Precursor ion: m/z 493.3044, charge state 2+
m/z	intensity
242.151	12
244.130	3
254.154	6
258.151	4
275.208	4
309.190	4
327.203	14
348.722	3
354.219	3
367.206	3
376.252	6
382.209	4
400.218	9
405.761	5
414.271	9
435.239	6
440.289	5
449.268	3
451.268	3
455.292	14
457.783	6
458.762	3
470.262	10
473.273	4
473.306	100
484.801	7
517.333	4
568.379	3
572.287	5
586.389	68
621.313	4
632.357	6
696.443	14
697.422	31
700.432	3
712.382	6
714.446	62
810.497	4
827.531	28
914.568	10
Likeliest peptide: ASLQLPTKK (favoured); alternatively ASIQLPTKK (outside chance)
Leucine and isoleucine cannot be told apart here.
Measured neutral mass: 984.594 Da
Identified fragments (top candidate): 275.208 -> y2, 376.252 -> y3, 473.306 -> y4, 586.389 -> y5, 714.446 -> y6, 827.531 -> y7, 414.271 -> y7^2+, 914.568 -> y8, 457.783 -> y8^2+, 400.218 -> b4, 455.292 -> y4-H2O, 568.379 -> y5-H2O, 696.443 -> y6-H2O, 697.422 -> y6-NH3, 348.722 -> y6-H2O^2+, 810.497 -> y7-NH3, 405.761 -> y7-NH3^2+, 449.268 -> y8-NH3^2+, 254.154 -> b3-H2O, 382.209 -> b4-H2O, 242.151 -> LQ internal, 309.190 -> PTK-H2O internal, 327.203 -> PTK internal

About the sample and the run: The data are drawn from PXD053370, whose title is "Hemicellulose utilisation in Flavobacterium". The sample was obtained from Flavobacterium sp. F52. The sample: strain: DSM2064 (UW101); material: whole cells; medium: minimal A medium with xyloglucan. The protease here was trypsin. Tandem mass spectra were obtained on Orbitrap Fusion.